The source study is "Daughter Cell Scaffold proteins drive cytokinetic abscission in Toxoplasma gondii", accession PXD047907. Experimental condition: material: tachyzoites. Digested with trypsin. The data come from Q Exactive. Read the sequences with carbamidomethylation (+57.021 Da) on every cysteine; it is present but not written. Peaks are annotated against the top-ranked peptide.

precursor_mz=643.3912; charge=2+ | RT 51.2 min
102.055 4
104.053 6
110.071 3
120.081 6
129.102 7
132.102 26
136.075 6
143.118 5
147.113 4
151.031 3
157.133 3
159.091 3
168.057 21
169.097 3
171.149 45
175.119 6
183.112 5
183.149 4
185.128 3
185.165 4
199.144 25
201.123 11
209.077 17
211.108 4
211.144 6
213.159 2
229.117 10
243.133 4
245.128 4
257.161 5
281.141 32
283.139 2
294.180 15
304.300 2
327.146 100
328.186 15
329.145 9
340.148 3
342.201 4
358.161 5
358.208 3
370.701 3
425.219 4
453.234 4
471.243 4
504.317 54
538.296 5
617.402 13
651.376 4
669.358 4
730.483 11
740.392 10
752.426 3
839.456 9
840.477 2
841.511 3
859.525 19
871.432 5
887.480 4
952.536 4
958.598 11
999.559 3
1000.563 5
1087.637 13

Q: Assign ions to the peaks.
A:
147.113	y1 +K
294.180	y2 +F
504.317	y4 +PI
617.402	y5 +L
730.483	y6 +L
859.525	y7 +E
958.598	y8 +V
1087.637	y9 +E
199.144	b2 +VV
328.186	b3 +E
129.102	y1-H2O
841.511	y7-H2O
651.376	b6-H2O
171.149	a2
340.148	internal EVE-H2O
342.201	internal VEL
358.161	internal EVE
471.243	internal EVEL
102.055	imm(E)
120.081	imm(F)

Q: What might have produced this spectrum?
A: VVEVELLPIFK 99%